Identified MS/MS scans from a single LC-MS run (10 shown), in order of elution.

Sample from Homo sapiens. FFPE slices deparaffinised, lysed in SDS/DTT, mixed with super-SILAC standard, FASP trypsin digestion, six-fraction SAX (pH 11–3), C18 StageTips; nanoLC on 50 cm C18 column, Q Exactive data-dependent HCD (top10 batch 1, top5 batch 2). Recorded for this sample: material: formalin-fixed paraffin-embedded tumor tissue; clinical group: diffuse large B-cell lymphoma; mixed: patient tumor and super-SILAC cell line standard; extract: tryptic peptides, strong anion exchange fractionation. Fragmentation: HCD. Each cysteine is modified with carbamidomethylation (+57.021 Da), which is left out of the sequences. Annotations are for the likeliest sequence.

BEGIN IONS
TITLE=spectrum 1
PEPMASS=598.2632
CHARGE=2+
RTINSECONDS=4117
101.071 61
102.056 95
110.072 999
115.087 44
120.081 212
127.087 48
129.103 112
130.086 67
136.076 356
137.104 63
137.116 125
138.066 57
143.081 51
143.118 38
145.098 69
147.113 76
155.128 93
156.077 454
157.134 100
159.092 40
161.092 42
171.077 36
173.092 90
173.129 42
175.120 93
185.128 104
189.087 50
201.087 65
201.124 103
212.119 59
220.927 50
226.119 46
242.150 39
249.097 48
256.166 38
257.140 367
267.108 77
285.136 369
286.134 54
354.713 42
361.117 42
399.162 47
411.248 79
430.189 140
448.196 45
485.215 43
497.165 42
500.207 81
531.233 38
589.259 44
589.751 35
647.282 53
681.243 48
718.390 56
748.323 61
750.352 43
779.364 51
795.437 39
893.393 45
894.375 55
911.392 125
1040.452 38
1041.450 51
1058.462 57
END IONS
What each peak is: 110.072 -> imm H | 156.077 -> y1 | 285.136 -> b2 | 257.140 -> a2 | 136.076 -> imm Y | 120.081 -> imm F | 430.189 -> b3-H2O | 911.392 -> b7 | 102.056 -> imm E | 500.207 -> y4 | 267.108 -> y2-H2O | 748.323 -> y6 | 138.066 -> y1-H2O | 1058.462 -> y8 | 894.375 -> b7-NH3 | 647.282 -> y5 | 779.364 -> b6-H2O | 1041.450 -> y8-NH3 | 399.162 -> y3 | 448.196 -> b3 | 893.393 -> b7-H2O | 589.259 -> prec-H2O^2 | 531.233 -> b4-H2O | 1040.452 -> b8 | 589.751 -> prec-NH3^2
Proposed peptide: HFYTFTNEH
Estimated confidence: 0.99
Mods: none
Precursor error: +2.0 ppm
Explained intensity: 62%
From protein: Exosome complex exonuclease RRP44 (DIS3, Q9Y2L1)
Residues: 119-127
Stretches of unproven order: none

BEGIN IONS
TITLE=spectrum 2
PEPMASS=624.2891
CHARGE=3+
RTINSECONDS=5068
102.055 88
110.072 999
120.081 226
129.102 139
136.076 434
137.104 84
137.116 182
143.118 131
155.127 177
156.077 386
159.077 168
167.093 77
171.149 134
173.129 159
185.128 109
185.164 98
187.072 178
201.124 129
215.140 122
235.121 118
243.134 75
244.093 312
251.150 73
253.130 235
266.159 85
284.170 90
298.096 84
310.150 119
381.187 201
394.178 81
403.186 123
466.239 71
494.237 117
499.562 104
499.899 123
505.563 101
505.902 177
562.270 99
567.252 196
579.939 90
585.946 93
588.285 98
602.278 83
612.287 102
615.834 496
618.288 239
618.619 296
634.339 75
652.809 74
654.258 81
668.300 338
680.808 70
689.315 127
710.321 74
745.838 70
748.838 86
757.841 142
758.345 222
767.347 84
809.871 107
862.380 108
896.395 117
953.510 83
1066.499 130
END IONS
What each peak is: 110.072 -> imm H | 156.077 -> y1 | 668.300 -> y7 | 244.093 -> b3 | 618.619 -> prec-NH3^3 | 618.288 -> prec-H2O^3 | 253.130 -> y2 | 758.345 -> y14^2+i | 381.187 -> y4 | 567.252 -> y6 | 187.072 -> b2 | 159.077 -> a2 | 757.841 -> y14^2 | 1066.499 -> b10 | 689.315 -> y13^2 | 403.186 -> y8^2 | 215.140 -> int LE-CO | 310.150 -> y3 | 235.121 -> y2-H2O | 896.395 -> b8 | 494.237 -> b5 | 862.380 -> y9 | 809.871 -> b16^2 | 562.270 -> y16^3 | 585.946 -> y17^3 | 102.055 -> imm E | 748.838 -> y14-H2O^2 | 298.096 -> int HC | 767.347 -> b7 | 602.278 -> b11^2 | 394.178 -> y8-H2O^2 | 243.134 -> int LE | 652.809 -> b12^2 | 251.150 -> int LH | 466.239 -> a5 | 745.838 -> b14^2
Proposed peptide: DAGLHCLELGHTGEAGPH
Estimated confidence: 0.99
Mods: only the fixed ones
Precursor error: +1.4 ppm
Explained intensity: 61%
From protein: Phosphoribosylformylglycinamidine synthase (PFAS, O15067)
Residues: 970-987
Stretches of unproven order: C6-L7, G13-E14

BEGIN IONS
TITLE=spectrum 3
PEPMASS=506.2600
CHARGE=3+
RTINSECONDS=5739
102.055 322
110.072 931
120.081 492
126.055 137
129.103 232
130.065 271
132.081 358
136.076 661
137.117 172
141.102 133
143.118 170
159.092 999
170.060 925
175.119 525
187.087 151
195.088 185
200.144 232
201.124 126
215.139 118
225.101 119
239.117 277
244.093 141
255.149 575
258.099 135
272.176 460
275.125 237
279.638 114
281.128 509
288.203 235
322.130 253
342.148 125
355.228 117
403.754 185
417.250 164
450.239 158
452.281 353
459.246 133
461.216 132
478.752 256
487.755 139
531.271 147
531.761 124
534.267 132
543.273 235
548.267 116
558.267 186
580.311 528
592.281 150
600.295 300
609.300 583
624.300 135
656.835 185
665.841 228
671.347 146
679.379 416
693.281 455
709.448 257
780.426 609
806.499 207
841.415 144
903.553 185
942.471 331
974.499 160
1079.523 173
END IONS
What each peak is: 159.092 -> imm W | 110.072 -> imm H | 136.076 -> imm Y | 780.426 -> y6 | 609.300 -> y10^2 | 580.311 -> y4 | 175.119 -> y1 | 272.176 -> a2 | 679.379 -> y5 | 102.055 -> imm E | 600.295 -> y10-H2O^2 | 478.752 -> y8-H2O^2 | 543.273 -> y9-H2O^2 | 665.841 -> y11^2 | 656.835 -> y11-H2O^2 | 195.088 -> int GH | 417.250 -> y3 | 974.499 -> y8 | 450.239 -> y7-H2O^2 | 244.093 -> int NE | 487.755 -> y8^2 | 459.246 -> y7^2 | 201.124 -> int TV
Proposed peptide: WLNEGHTVYLER
Estimated confidence: 0.99
Mods: none
Precursor error: +7.3 ppm
Explained intensity: 47%
From protein: Leukotriene A-4 hydrolase (LTA4H, P09960)
Residues: 316-327
Stretches of unproven order: N3-E4, L10-E11

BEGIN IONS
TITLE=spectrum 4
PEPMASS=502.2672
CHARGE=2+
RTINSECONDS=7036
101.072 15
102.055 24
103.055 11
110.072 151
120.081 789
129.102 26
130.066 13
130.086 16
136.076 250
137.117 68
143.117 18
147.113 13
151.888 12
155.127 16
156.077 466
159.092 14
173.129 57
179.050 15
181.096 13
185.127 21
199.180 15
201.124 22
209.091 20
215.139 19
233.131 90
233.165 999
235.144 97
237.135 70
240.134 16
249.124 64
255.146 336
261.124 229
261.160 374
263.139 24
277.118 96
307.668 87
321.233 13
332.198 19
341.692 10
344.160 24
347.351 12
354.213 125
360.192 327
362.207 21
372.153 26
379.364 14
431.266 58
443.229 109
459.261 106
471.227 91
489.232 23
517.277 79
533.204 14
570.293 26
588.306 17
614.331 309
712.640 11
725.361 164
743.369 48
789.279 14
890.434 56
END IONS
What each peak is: 233.165 -> a2 | 120.081 -> imm F | 156.077 -> y1 | 261.160 -> b2 | 255.146 -> y2 | 360.192 -> int PYV | 614.331 -> y5 | 136.076 -> imm Y | 261.124 -> int PY | 725.361 -> y6-H2O | 110.072 -> imm H | 354.213 -> y3 | 459.261 -> int PYVV | 235.144 -> int YV-CO | 277.118 -> int FE | 233.131 -> int PY-CO | 307.668 -> y5^2 | 517.277 -> y4 | 237.135 -> y2-H2O | 249.124 -> int FE-CO | 890.434 -> y7 | 743.369 -> y6 | 263.139 -> int YV | 102.055 -> imm E | 489.232 -> int EPYV | 362.207 -> a3
Proposed peptide: LFEPYVVH
Estimated confidence: 0.99
Mods: none
Precursor error: +2.4 ppm
Explained intensity: 86%
From protein: Stalled ribosome sensor GCN1 (GCN1, Q92616)
Residues: 1452-1459
Stretches of unproven order: none

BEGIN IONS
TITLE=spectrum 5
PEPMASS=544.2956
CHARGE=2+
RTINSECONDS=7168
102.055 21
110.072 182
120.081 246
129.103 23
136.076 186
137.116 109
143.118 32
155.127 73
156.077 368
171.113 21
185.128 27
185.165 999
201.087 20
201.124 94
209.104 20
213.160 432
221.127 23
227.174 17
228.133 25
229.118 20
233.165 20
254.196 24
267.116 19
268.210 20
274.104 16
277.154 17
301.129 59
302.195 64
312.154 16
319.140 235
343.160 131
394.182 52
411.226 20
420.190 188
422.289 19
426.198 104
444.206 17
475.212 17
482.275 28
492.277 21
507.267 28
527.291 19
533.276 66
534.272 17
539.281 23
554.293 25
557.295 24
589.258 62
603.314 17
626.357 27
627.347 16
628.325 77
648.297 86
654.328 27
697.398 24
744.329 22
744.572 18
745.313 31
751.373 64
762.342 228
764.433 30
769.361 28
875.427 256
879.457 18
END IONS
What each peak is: 185.165 -> a2 | 213.160 -> b2 | 156.077 -> y1 | 875.427 -> y7 | 319.140 -> y2 | 762.342 -> y6 | 420.190 -> y3 | 136.076 -> imm Y | 110.072 -> imm H | 343.160 -> int IND | 201.124 -> int DL-CO | 648.297 -> y5 | 533.276 -> y4 | 301.129 -> y2-H2O | 745.313 -> y6-NH3 | 228.133 -> int IN | 744.329 -> y6-H2O | 229.118 -> int DL | 444.206 -> int NDLT
Proposed peptide: LVINDLTYH
Estimated confidence: 0.99
Mods: none
Precursor error: +5.2 ppm
Explained intensity: 69%
From protein: Calcium uniporter protein, mitochondrial (MCU, Q8NE86)
Residues: 151-159
Stretches of unproven order: L1-V2

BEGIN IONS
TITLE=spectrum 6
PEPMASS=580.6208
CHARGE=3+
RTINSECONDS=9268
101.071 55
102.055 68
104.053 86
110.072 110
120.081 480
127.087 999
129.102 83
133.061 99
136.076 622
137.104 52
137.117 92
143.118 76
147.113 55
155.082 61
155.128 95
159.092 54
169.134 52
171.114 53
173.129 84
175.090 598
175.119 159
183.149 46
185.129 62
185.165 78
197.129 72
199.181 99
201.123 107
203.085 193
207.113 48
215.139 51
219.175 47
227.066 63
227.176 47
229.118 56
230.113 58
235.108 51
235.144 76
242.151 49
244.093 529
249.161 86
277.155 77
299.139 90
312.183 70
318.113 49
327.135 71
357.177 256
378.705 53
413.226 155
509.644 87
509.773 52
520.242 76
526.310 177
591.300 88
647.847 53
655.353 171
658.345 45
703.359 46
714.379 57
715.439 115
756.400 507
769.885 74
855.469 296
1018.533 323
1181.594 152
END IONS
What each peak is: 136.076 -> imm Y | 175.090 -> a2 | 244.093 -> int DQ | 756.400 -> y6 | 1018.533 -> y8 | 855.469 -> y7 | 357.177 -> int DQL | 203.085 -> b2 | 526.310 -> y4 | 655.353 -> y5 | 175.119 -> y1 | 413.226 -> y3 | 1181.594 -> y9 | 110.072 -> imm H | 201.123 -> int VT | 299.139 -> int YY-CO | 591.300 -> y9^2 | 104.053 -> imm M | 249.161 -> int LY-CO | 173.129 -> int VT-CO | 277.155 -> int LY | 520.242 -> int DQLY | 197.129 -> int LT-H2O | 327.135 -> int YY | 102.055 -> imm E | 101.071 -> imm Q | 378.705 -> y6^2 | 647.847 -> y10^2 | 509.773 -> y8^2 | 215.139 -> int LT | 318.113 -> b3 | 242.151 -> int QL | 703.359 -> y11-NH3^2
Proposed peptide: AMDQLYYVTELTHR
Estimated confidence: 0.99
Mods: none
Precursor error: +3.3 ppm
Explained intensity: 62%
Stretches of unproven order: A1-M2, T12-H13

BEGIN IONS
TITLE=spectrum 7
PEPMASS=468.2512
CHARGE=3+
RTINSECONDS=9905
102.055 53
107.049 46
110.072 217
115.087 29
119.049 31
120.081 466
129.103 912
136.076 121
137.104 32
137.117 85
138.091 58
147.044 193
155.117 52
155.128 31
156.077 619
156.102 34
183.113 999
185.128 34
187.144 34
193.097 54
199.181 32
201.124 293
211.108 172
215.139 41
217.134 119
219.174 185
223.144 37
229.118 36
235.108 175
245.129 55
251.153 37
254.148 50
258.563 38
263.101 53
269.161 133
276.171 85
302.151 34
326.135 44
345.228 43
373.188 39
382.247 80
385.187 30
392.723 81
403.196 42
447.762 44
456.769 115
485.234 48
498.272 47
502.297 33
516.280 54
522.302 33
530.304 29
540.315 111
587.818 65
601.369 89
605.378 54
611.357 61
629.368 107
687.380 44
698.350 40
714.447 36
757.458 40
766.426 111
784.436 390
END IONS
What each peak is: 156.077 -> y1 | 120.081 -> imm F | 784.436 -> y7 | 201.124 -> a2 | 110.072 -> imm H | 235.108 -> int DF-CO | 211.108 -> b2-H2O | 269.161 -> y2 | 217.134 -> int PF-CO | 456.769 -> y8^2 | 540.315 -> y5 | 766.426 -> y7-H2O | 629.368 -> int PFGTLL | 276.171 -> int FK | 392.723 -> y7^2 | 382.247 -> y3 | 587.818 -> y10^2 | 245.129 -> int PF | 516.280 -> int PFGTL | 263.101 -> int DF | 102.055 -> a1 | 687.380 -> y6 | 447.762 -> y8-H2O^2 | 326.135 -> b3-H2O | 403.196 -> int PFGT | 215.139 -> int TL | 698.350 -> b6-H2O | 251.153 -> y2-H2O | 229.118 -> b2 | 187.144 -> int TL-CO | 302.151 -> int PFG | 522.302 -> y5-H2O | 530.304 -> y9^2
Proposed peptide: EVDFKPFGTLLH
Estimated confidence: 0.99
Mods: none
Precursor error: +1.8 ppm
Explained intensity: 53%
From protein: Histone acetyltransferase type B catalytic subunit (HAT1, O14929)
Residues: 133-144
Stretches of unproven order: E1-V2, G8-T9

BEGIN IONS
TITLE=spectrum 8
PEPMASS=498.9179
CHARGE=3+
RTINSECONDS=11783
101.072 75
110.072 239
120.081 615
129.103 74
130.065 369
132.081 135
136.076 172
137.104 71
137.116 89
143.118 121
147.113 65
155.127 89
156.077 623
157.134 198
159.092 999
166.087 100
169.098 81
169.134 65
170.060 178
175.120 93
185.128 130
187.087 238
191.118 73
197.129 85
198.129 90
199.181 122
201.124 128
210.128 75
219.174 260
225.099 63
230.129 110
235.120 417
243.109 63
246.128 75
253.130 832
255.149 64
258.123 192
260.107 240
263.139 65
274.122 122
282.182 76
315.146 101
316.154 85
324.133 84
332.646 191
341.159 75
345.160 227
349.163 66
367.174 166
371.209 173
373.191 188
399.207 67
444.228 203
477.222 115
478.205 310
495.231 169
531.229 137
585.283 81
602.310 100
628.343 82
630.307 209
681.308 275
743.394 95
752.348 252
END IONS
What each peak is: 159.092 -> imm W | 253.130 -> y2 | 156.077 -> y1 | 235.120 -> y2-H2O | 478.205 -> y4-NH3 | 681.308 -> y5 | 752.348 -> y6 | 260.107 -> b2 | 110.072 -> imm H | 345.160 -> int CLA | 630.307 -> b5 | 444.228 -> b4 | 157.134 -> int LA-CO | 258.123 -> int AW | 332.646 -> y5-NH3^2 | 373.191 -> b3 | 371.209 -> int LAW | 495.231 -> y4 | 367.174 -> y3 | 185.128 -> int LA | 274.122 -> int CL | 477.222 -> y4-H2O | 230.129 -> int AW-CO | 315.146 -> int WQ | 602.310 -> a5 | 743.394 -> b6 | 246.128 -> int CL-CO | 101.072 -> imm Q | 341.159 -> y5^2 | 349.163 -> y3-H2O | 243.109 -> int QN
Proposed peptide: VCLAWLAWQNPH
Estimated confidence: 0.99
Mods: only the fixed ones
Precursor error: +5.4 ppm
Explained intensity: 63%
From protein: ATP-binding cassette sub-family F member 2 (ABCF2, Q9UG63)
Residues: 525-536
Stretches of unproven order: V1-C2

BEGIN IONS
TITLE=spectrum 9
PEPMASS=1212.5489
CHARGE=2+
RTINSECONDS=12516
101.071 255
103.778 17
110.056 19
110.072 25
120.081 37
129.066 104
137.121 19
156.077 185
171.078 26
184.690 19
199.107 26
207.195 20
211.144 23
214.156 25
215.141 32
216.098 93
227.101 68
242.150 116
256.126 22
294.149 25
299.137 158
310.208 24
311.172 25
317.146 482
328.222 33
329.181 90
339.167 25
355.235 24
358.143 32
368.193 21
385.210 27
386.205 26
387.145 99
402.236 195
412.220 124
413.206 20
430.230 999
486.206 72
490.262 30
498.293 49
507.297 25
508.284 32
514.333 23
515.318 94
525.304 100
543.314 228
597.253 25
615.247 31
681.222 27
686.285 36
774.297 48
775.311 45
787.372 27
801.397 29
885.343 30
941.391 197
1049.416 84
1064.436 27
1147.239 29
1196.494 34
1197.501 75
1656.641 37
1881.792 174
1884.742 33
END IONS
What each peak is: 430.230 -> b4 | 317.146 -> b3 | 101.071 -> imm Q | 543.314 -> b5 | 941.391 -> y15^2 | 402.236 -> a4 | 156.077 -> y1 | 299.137 -> b3-H2O | 412.220 -> b4-H2O | 242.150 -> int QL | 525.304 -> b5-H2O | 387.145 -> y3 | 515.318 -> a5 | 216.098 -> int SQ | 329.181 -> int SQL | 486.206 -> int PEMQ | 227.101 -> int PE | 774.297 -> y6 | 120.081 -> imm F | 686.285 -> int PEMQEA | 1196.494 -> y9 | 358.143 -> int PEM | 615.247 -> int PEMQE | 885.343 -> y7-NH3 | 171.078 -> b2-H2O | 199.107 -> int PE-CO | 311.172 -> int SQL-H2O | 214.156 -> int QL-CO | 110.072 -> imm H | 355.235 -> int QLI | 211.144 -> int IP | 413.206 -> b4-NH3
Proposed peptide: TSQLIPEMQEAFFQCQVCAH
Estimated confidence: 0.90
Mods: only the fixed ones
Precursor error: +5.1 ppm
Explained intensity: 77%
From protein: DNA replication licensing factor MCM4 (MCM4, P33991)
Residues: 292-311
Stretches of unproven order: T1-Q3, P6-A11, F12-Q14, C15-V17, C18-A19

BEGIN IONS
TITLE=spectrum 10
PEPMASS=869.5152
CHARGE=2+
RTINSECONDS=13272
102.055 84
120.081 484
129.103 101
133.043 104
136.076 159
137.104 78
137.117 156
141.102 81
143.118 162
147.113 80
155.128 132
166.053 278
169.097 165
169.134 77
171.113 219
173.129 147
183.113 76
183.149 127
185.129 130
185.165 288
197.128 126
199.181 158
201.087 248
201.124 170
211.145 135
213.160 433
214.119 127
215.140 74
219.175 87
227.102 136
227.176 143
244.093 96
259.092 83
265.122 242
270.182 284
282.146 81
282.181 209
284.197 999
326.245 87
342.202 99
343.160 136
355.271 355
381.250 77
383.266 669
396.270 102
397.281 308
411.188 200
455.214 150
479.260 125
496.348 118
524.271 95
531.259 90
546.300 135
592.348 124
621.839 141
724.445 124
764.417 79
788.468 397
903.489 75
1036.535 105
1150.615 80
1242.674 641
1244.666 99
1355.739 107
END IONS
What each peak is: 284.197 -> b3 | 383.266 -> b4 | 1242.674 -> y11 | 120.081 -> imm F | 213.160 -> b2 | 788.468 -> y7 | 355.271 -> a4 | 185.165 -> a2 | 270.182 -> int VAV | 171.113 -> int VA | 143.118 -> int VA-CO | 455.214 -> int PEID | 621.839 -> y11^2 | 227.102 -> int PE | 211.145 -> int LP | 183.149 -> int LP-CO | 197.128 -> int PV | 479.260 -> y4 | 592.348 -> y5 | 496.348 -> b5 | 1355.739 -> y12 | 129.103 -> y1-H2O | 102.055 -> imm E | 147.113 -> y1 | 381.250 -> int AVLP | 169.134 -> int PV-CO | 903.489 -> y8
Proposed peptide: IVAVLPEIDPVLFQGK
Estimated confidence: 0.99
Mods: none
Precursor error: +4.7 ppm
Explained intensity: 57%
From protein: N-acetyl-D-glucosamine kinase (NAGK, Q9UJ70)
Residues: 246-261
Stretches of unproven order: I1-V2, P6-I8, P10-V11, F13-G15